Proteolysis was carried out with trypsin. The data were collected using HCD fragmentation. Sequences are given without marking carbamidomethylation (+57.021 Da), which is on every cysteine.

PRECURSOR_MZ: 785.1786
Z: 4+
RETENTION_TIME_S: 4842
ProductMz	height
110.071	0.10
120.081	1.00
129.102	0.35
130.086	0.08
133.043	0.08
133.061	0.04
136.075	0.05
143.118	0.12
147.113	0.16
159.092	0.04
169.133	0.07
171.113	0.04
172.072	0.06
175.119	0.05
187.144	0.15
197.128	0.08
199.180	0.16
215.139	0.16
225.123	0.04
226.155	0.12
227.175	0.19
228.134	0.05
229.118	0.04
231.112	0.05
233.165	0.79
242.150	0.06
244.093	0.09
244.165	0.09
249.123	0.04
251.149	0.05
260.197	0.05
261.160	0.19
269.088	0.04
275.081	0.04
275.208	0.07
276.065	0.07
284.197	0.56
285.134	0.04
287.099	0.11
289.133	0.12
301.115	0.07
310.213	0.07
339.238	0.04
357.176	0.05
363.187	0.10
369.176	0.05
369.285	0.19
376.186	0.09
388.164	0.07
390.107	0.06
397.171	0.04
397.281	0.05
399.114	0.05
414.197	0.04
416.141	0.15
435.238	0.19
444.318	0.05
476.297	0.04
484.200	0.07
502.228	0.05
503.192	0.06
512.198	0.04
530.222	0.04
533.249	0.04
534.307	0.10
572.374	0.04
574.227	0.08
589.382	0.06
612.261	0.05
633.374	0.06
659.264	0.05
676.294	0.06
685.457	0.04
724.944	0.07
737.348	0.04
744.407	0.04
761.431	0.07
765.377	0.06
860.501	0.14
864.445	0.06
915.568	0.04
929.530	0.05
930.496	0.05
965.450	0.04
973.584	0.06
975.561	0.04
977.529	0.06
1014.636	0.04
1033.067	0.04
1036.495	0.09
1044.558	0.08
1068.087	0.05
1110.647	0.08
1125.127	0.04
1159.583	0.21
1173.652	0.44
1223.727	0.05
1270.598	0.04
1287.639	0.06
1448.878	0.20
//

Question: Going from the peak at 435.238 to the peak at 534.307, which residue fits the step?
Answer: Delta = 99.069; match: valine (V) (residue mass 99.068).

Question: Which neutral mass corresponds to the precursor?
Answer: From (m/z − 1.00728) × 4 we get 3136.685 Da.

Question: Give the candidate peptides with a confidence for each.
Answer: FLDGNELTLADCNLLPKLHIVQVVCKK
How sure: secure

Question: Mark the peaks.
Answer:
147.113  y1
275.208  y2
435.238  y3
534.307  y4
633.374  y5
761.431  y6
860.501  y7
973.584  y8
1110.647  y9
1223.727  y10
1448.878  y12
724.944  y12++
1068.087  y18++
261.160  b2
376.186  b3
676.294  b6
129.102  y1-H2O
130.086  y1-NH3
744.407  y6-NH3
530.222  b5-NH3
659.264  b6-NH3
233.165  a2
287.099  internal DGN
301.115  internal GNE
339.238  internal LPK
357.176  internal NEL
388.164  internal CNL
390.107  internal DCN
414.197  internal GNEL
416.141  internal DGNE
476.297  internal PKLH
503.192  internal DCNL
589.382  internal PKLHI
110.071  immonium H
120.081  immonium F
133.043  immonium C(cam)

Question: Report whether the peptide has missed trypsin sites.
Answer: The number of missed sites is 2: after K17 and K26.

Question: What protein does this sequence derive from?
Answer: Chloride intracellular channel protein 1 (CLIC1, O00299), residues 167 to 193.

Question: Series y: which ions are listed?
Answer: y1, y2, y3, y4, y5, y6, y7, y8, y9, y10, y12 and y18.